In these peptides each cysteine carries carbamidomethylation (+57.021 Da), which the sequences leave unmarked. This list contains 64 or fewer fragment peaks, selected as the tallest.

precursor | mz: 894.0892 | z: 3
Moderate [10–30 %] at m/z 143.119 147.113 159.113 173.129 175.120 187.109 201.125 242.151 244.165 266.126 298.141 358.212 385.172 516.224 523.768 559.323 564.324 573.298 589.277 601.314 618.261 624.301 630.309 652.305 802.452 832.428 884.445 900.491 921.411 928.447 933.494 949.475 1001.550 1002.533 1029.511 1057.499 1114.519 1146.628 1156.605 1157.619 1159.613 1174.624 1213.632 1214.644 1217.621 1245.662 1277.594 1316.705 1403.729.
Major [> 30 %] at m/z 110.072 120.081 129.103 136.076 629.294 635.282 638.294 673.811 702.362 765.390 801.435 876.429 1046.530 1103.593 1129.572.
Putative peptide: HQTGVELYEGYGQ[Deamidated]SETVVICANPK (strong, 85%); or HQTGVELYEGYGQSETVVICANPK as its M+1 isotope (very weak, 15%)
The extra dalton could be deamidation or an isotope peak.
Modified residues: deamidation on Q13 | Explained intensity: 38% | Cleavages seen: 16 of 23 | Protein: Acyl-coenzyme A synthetase ACSM5, mitochondrial (ACSM5, Q6NUN0) | Taxon: Homo sapiens | Order not fixed by the main ion series: H1-Q2, T3-E6, G12-Q13, S14-E15, C20-A21
What each peak is under the best match:
147.11 → y1
244.17 → y2
358.21 → y3
589.28 → y5
702.36 → y6
801.44 → y7
900.49 → y8
1001.55 → y9
1217.62 → y11
266.13 → b2
652.31 → b6
765.39 → b7
928.45 → b8
1057.50 → b9
1114.52 → b10
1277.59 → b11
129.10 → y1-H2O
635.28 → b6-NH3
110.07 → H immonium
136.08 → Y immonium

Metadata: Source organism: Homo sapiens. Digestion protease: trypsin. MS2 fragmentation method: HCD.